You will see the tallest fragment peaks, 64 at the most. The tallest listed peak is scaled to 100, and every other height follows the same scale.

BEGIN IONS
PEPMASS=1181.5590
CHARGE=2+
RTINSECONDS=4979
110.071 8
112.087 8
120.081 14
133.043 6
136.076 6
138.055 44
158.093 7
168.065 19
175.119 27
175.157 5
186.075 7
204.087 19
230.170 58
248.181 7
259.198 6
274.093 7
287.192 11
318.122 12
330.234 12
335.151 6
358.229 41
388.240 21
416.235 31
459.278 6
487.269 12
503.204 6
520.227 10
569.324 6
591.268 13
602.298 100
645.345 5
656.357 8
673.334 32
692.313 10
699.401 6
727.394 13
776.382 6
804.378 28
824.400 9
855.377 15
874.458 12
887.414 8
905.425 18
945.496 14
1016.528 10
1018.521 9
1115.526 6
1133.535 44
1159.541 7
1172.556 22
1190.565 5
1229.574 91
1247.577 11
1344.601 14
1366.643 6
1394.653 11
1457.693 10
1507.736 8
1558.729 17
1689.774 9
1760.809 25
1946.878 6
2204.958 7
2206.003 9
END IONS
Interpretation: [TMT6plex]-GEADAMTLDGGFIYTAGQC[Carbamidomethyl]R (confidence 99%)
Calculated monoisotopic mass: 2361.0932 Da
Precursor error: +4.3 ppm
Explained intensity: 73%
Bonds covered: 18 of 19
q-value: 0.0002
Stretches of unproven order: G17-Q18
Peak annotations: 112.09 (immonium R-NH3); 120.08 (immonium F); 133.04 (immonium C(cam)); 136.08 (immonium Y); 158.09 (y1-NH3); 175.12 (y1); 230.17 (whole tag); 259.20 (a1); 287.19 (b1); 318.12 (y2-NH3); 335.15 (y2); 388.24 (a2); 416.24 (b2); 459.28 (a3); 487.27 (b3); 503.20 (y4-NH3); 520.23 (y4); 591.27 (y5); 602.30 (b4); 645.35 (a5); 673.33 (b5); 692.31 (y6); 776.38 (a6); 804.38 (b6); 855.38 (y7); 887.41 (b7-H2O); 905.43 (b7); 1115.53 (y9); 1133.54 (b9); 1172.56 (y10); 1190.57 (b10); 1229.57 (y11); 1247.58 (b11); 1344.60 (y12); 1366.64 (a12); 1394.65 (b12); 1457.69 (y13); 1507.74 (b13); 1558.73 (y14); 1689.77 (y15); 1760.81 (y16); 1946.88 (y18)

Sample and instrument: Origin (species): Canis lupus. Proteolysis: trypsin. Instrument | Q Exactive.